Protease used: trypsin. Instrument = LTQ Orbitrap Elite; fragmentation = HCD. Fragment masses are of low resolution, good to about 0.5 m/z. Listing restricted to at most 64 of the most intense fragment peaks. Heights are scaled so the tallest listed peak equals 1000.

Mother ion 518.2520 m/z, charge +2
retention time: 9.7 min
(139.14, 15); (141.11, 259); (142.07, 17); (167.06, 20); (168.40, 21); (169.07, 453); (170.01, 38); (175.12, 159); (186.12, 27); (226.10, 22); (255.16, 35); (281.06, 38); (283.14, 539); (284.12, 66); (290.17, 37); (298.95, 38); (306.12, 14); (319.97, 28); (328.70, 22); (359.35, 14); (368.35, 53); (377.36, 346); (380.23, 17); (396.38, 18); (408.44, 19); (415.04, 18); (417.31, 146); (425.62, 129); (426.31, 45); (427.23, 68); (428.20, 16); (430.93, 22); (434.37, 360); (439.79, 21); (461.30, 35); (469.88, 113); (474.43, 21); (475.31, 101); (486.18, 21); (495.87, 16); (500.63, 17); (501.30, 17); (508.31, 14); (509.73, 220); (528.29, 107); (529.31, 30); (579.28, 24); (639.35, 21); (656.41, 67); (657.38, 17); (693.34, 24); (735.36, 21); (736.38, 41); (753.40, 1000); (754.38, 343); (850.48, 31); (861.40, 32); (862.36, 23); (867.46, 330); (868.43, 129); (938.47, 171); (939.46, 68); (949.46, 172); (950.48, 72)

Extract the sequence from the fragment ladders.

Since the precursor at m/z 518.2520 has charge 2+, its neutral mass is 1034.489 Da.

y ions, from the C-terminus, starting at water plus a proton (19.018):
y1 175.12: +156.10 = R
y2 290.17: +115.05 = D
y3 427.23: +137.06 = H
y4 528.29: +101.06 = T
y5 656.41: +128.12 = K/Q
y6 753.40: +96.99 = P
y7 867.46: +114.06 = N
y8 938.47: +71.01 = A
Final y -> MH+: 97.03 = P

Here is the b series, read from the N-terminus and starting from a proton (1.007):
b2 169.07: +168.06 = a gap, perhaps A + P
b3 283.14: +114.07 = N
b4 380.23: +97.09 = P
b5 508.31: +128.08 = K/Q
b? 861.40: +353.09 = a gap that this step does not resolve
Last b ion to whole peptide (MH+, less water): 156.09 = R

The peptide PANPQTHDR is the match, with a theoretical mass of 1034.489 Da. The masses do not tell K from Q, so that choice is not read from the ladders.

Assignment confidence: very high
Fragment annotation:
175.12: y1 +R
290.17: y2 +D
427.23: y3 +H
528.29: y4 +T
656.41: y5 +Q
328.70: y5(2+)
753.40: y6 +P
377.36: y6(2+)
867.46: y7 +N
434.37: y7(2+)
938.47: y8 +A
469.88: y8(2+)
169.07: b2 +PA
283.14: b3 +N
380.23: b4 +P
508.31: b5 +Q
861.40: b8 +THD
639.35: y5-NH3
735.36: y6-H2O
736.38: y6-NH3
850.48: y7-NH3
141.11: a2
255.16: a3
428.20: y3 iso1
529.31: y4 iso1
657.38: y5 iso1
754.38: y6 iso1
862.36: b8 iso1
868.43: y7 iso1
939.46: y8 iso1